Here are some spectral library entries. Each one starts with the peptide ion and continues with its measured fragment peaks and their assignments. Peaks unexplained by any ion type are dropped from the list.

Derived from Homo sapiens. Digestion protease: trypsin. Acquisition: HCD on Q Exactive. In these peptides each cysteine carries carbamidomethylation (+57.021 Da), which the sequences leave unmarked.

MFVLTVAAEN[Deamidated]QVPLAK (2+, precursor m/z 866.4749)
129.103	6	y(1)-18
147.114	5	y(1)
183.150	5	int. PL-28
211.145	7	int. PL
218.151	16	y(2)
219.151	5	int. FV-28
244.094	5	int. N[Deamidated]Q
247.145	5	int. FV
251.122	35	a(2)
279.117	59	b(2)
282.182	8	int. PLA
378.186	40	b(3)
428.289	100	y(4)
491.271	5	b(4)
527.359	12	y(5)
574.309	11	b(5)-18
655.417	13	y(6)
673.379	8	b(6)-18
770.444	21	y(7)
899.487	15	y(8)
970.525	24	y(9)
1041.562	39	y(10)
1140.631	16	y(11)
1241.679	17	y(12)
1354.766	8	y(13)
ID confidence: 98%

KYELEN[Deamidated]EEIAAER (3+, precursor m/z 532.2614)
136.076	8	Y immonium
158.093	3	y(1)-17
175.120	23	y(1)
217.082	3	int. EN[Deamidated]-28
241.083	5	int. EE-18
245.078	8	int. EN[Deamidated]
259.093	3	int. EE
287.135	5	y(2)-17
292.166	4	b(2)
304.163	9	y(2)
356.110	4	int. EN[Deamidated]E-18
358.171	5	y(3)-17
374.121	5	int. EN[Deamidated]E
375.200	38	y(3)
403.200	5	b(3)-18
421.210	6	b(3)
429.210	4	y(4)-17
446.238	100	y(4)
534.295	8	b(4)
559.322	39	y(5)
663.338	10	b(5)
670.357	4	y(6)-18
688.366	14	y(6)
778.364	16	b(6)
907.406	13	b(7)
1008.461	4	a(8)
1018.436	4	b(8)-18
1036.451	24	b(8)
ID confidence: 99%